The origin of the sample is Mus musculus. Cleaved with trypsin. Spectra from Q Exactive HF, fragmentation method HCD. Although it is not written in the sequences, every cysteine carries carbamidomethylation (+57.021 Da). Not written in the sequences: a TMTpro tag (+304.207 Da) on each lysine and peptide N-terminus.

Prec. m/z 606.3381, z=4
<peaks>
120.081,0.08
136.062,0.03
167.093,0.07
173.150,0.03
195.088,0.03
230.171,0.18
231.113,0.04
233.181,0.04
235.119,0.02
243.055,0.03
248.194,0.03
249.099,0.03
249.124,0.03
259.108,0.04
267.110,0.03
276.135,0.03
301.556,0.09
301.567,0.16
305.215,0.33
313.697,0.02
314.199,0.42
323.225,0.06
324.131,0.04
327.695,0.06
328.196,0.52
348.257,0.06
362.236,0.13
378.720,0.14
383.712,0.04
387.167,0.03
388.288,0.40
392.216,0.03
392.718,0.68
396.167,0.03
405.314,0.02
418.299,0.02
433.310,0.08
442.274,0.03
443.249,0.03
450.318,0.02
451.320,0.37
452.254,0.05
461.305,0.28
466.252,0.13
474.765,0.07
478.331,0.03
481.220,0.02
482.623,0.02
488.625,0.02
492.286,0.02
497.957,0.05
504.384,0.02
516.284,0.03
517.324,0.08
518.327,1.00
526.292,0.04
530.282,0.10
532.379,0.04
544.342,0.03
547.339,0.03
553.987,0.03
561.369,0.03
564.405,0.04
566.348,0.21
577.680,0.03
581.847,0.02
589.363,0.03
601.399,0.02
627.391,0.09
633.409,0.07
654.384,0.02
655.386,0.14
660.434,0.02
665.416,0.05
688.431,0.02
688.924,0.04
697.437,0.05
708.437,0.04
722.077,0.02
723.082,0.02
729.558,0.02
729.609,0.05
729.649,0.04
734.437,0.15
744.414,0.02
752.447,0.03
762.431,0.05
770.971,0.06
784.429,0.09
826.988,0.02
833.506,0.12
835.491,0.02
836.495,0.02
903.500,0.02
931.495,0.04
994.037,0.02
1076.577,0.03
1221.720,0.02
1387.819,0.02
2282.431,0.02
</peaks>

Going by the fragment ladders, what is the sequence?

For precursor m/z 606.3381 and charge 4+: neutral mass 2421.323 Da.

The y-ion series, read from the C-terminus, with a start of 19.018 (water plus a proton):
y1 451.320: +432.302 = K(+304.21)
y2 566.348: +115.028 = D
y3 665.416: +99.068 = V
Difference between MH+ and the last y ion: 1756.91 = unidentified residues

b series, read from the N-terminus, beginning at a proton (1.007):
b1 362.236: +361.229 = G with the terminal +304.21
b2 461.305: +99.069 = V
b3 518.327: +57.022 = G
b4 655.386: +137.059 = H
b5 784.429: +129.043 = E
b6 931.495: +147.066 = F

b 931.495 plus y 665.416 differs from the neutral mass plus two protons by 826.43 = unidentified residues

Result: GVGHEF<gap 826.43>VDK, incomplete where a mass is shown.

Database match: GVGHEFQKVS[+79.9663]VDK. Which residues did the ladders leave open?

QK[+304.2071]VS[+79.9663] weighs 826.427, for the gap of 826.43.
Whole peptide: calculated 2421.324 Da, measured 2421.323.

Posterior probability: 0.99
Fragment ions: imm F at 120.081, int. GH-28 at 167.093, int. GH at 195.088, int. HE-18 at 249.099, int. HE at 267.110, int. FQ at 276.135, tag ion at 305.215, int. GHE at 324.131, b4^2 at 328.196, b1 at 362.236, b5-18^2 at 383.712, b5^2 at 392.718, a2 at 433.310, y1 at 451.320, b2 at 461.305, b6^2 at 466.252, b8^3 at 497.957, int. KV-28 at 504.384, b3 at 518.327, b7^2 at 530.282, int. KV at 532.379, int. QK at 561.369, y2 at 566.348, parent-98^4 at 581.847, a4 at 627.391, y6-98^2 at 633.409, b4 at 655.386, int. QKV at 660.434, y3 at 665.416, y7-98^2 at 697.437, int. FQK at 708.437, y4-98 at 734.437, y8-98^2 at 770.971, b5 at 784.429, y5-98 at 833.506, y9-98^2 at 835.491, a6 at 903.500, b6 at 931.495